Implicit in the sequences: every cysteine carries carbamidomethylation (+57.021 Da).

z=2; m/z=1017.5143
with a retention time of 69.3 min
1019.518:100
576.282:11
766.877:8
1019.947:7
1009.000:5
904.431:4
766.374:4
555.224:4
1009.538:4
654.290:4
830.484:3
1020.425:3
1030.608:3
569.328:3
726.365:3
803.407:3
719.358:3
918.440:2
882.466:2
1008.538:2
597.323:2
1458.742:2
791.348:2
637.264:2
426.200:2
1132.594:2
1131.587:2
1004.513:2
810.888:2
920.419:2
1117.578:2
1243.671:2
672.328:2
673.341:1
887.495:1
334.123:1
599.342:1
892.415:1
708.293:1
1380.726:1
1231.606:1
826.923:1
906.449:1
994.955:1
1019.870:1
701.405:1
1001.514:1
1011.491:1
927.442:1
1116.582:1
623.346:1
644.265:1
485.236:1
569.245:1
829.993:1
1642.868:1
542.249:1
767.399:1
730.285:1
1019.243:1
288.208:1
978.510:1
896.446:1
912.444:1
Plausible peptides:
#1 NNYYVHLLVDNLPCATK (confident)
Modified residues: only the fixed ones; Calculated monoisotopic mass: 2033.0040 Da
Fragment assignments: 426.200 (int(YYV)), 555.224 (b4), 576.282 (y5), 637.264 (b5-NH3), 654.290 (b5), 673.341 (b11++), 791.348 (b6), 803.407 (y7), 904.431 (b7), 918.440 (y8), 1009.000 (parent-NH3++), 1116.582 (b9), 1117.578 (b9 iso1), 1231.606 (b10), 1243.671 (y11), 1380.726 (y12), 1458.742 (b12), 1642.868 (y14)

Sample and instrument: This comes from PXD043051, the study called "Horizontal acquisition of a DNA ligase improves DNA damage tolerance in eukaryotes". Species of origin: Adineta vaga. Digestion: trypsin. Measurements were performed with timsTOF Pro as the instrument.